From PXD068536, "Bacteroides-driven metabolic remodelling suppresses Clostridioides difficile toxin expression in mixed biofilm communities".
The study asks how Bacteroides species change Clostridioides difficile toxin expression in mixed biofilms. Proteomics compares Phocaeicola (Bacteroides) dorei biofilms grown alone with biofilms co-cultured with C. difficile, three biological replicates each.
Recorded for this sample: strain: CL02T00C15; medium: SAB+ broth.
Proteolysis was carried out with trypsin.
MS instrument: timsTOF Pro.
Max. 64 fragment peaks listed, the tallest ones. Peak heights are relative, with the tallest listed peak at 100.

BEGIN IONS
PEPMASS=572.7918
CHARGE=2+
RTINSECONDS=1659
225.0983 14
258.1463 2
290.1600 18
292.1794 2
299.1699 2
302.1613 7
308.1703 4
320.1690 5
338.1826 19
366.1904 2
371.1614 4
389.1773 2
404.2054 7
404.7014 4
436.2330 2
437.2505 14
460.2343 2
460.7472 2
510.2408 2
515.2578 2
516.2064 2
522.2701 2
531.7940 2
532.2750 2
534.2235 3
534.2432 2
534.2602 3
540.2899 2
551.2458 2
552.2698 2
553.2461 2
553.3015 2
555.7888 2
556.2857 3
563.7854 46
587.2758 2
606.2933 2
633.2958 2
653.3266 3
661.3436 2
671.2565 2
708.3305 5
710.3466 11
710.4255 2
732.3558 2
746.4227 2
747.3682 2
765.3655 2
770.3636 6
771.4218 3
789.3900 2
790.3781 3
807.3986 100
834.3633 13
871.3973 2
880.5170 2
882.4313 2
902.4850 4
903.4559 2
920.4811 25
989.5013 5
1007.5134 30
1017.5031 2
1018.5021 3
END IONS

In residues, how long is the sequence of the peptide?
The peptide has 10 residues.

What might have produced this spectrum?
HSLPGTDYVR (confidence 99%)

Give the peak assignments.
y3 437.2505, y4 552.2698, y5 653.3266, y6 710.3466, y7 807.3986, y7^2+ 404.2054, y8 920.4811, y8^2+ 460.7472, y9 1007.5134, b2 225.0983, b3 338.1826, b7 708.3305, b8 871.3973, y4-H2O 534.2602, y7-H2O 789.3900, y7-NH3 790.3781, y8-H2O 902.4850, y8-NH3 903.4559, y9-H2O 989.5013, b3-H2O 320.1690, p-H2O^2+ 563.7854, int(PGTDY) 534.2235

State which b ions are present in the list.
b2, b3, b7 and b8.

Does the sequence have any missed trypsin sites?
Count: 0.

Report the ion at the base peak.
It is y7 at m/z 807.3986: the last 7 residues (PGTDYVR), charge 1+.